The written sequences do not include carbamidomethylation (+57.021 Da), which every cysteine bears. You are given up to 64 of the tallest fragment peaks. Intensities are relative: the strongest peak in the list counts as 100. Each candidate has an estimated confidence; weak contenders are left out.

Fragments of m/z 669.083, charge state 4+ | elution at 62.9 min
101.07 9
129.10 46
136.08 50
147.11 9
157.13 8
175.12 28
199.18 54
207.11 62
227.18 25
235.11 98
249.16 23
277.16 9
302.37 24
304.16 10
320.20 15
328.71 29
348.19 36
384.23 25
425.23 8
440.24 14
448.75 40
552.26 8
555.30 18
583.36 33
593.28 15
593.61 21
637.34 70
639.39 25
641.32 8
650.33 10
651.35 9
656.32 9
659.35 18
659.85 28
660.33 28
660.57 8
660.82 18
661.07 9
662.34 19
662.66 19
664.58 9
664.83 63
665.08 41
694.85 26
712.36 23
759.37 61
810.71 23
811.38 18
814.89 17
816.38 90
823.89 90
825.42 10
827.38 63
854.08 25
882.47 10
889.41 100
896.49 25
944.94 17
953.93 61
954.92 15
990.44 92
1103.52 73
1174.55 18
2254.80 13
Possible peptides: {"LIRQQQEMEEDQRWLEKEER": "confident, 99%"}
Modifications: none
Calculated mass: 2672.2977 Da
Bonds covered: 11 of 19
From protein: Focal adhesion kinase 1 (PTK2, Q05397)
Protein's organism: Homo sapiens
Measured neutral mass: 2672.303 Da
Ion assignments: 889.41 y13 2+ | 823.89 y12 2+ | 816.38 y18 3+ | 637.34 y9 2+ | 664.83 prec-NH3 4+ | 953.93 y14 2+ | 759.37 y11 2+ | 199.18 a2 | 665.08 prec-NH3 4+ 13C | 448.75 b7 2+ | 175.12 y1 | 694.85 y10 2+ | 384.23 b6 2+ | 854.08 y19 3+ | 896.49 b7 | 639.39 b5 | 227.18 b2 | 593.61 y13 3+ 13C | 814.89 y12-H2O 2+ | 944.94 y14-H2O 2+ | 593.28 y13 3+ | 320.20 b5 2+ | 440.24 b7-NH3 2+ | 304.16 y2 | 664.58 prec-H2O 4+ | 101.07 immonium Q | 425.23 y9 3+

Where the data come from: Species: Homo sapiens. Conditions of this sample: material: cultured breast cancer cells. Digestion protease: trypsin. Fragmentation was done with HCD.